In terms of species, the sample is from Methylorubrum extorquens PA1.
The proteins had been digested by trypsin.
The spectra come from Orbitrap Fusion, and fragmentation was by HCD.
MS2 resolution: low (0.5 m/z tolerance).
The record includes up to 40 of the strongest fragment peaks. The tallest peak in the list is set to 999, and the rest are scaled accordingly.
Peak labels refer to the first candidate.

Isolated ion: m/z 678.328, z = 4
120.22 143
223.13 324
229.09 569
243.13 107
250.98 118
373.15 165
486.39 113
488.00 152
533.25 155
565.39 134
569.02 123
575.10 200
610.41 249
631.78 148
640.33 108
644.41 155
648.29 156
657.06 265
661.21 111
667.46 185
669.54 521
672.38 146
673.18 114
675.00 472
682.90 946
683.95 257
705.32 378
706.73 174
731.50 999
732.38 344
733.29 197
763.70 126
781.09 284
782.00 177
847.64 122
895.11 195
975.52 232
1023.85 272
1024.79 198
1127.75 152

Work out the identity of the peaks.
847.64,y7
575.10,y10(2+)
610.41,y11(2+)
675.00,y12(2+)
731.50,y13(2+)
488.00,y13(3+)
781.09,y14(2+)
895.11,y16(2+)
1023.85,y18(2+)
682.90,y18(3+)
706.73,y19(3+)
250.98,b2
223.13,a2

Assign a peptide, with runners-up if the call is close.
SYDDLAPC(cam)DLVIEAATEDEATKRK, probability 99%

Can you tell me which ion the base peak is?
The m/z 731.50 peak is y13(2+), meaning the last 13 residues (IEAATEDEATKRK), charge 2+.

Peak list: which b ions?
b2.